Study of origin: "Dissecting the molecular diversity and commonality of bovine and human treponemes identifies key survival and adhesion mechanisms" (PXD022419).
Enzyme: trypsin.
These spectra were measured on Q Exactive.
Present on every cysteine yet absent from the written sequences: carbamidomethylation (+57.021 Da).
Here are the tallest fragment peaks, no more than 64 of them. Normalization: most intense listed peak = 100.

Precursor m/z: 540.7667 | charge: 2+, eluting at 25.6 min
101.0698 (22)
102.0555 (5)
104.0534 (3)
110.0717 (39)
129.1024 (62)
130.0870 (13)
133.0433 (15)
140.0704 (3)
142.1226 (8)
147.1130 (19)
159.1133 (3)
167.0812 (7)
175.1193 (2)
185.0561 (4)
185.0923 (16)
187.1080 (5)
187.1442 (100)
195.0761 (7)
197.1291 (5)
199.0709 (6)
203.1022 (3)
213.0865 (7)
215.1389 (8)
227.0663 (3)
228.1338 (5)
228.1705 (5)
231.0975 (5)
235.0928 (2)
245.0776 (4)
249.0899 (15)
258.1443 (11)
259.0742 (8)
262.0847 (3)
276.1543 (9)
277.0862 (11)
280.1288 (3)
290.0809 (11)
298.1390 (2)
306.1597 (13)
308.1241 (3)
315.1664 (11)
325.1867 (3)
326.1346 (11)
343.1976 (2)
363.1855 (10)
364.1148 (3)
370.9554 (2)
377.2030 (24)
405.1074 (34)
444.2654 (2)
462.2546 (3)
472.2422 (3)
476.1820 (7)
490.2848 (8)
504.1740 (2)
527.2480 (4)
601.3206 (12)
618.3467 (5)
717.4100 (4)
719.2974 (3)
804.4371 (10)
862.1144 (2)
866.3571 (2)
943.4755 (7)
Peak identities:
* 147.1130 = y1
* 276.1543 = y2
* 377.2030 = y3
* 490.2848 = y4
* 618.3467 = y5
* 717.4100 = y6
* 804.4371 = y7
* 277.0862 = b2
* 364.1148 = b3
* 129.1024 = y1-H2O
* 130.0870 = y1-NH3
* 258.1443 = y2-H2O
* 601.3206 = y5-NH3
* 213.0865 = b2-CH4SO
* 259.0742 = b2-H2O
* 527.2480 = b5-CH4SO
* 249.0899 = a2
* 315.1664 = internal-SVQ
* 325.1867 = internal-QIT-H2O
* 343.1976 = internal-QIT
* 101.0698 = imm Q
* 102.0555 = imm E
* 104.0534 = imm M
Peptide call: M[Oxidation]ESVQITEK
Certainty: near certain, 99%
PTMs: oxidation on M1; Bond coverage: 7 of 8; Precursor neutral mass: 1079.519 Da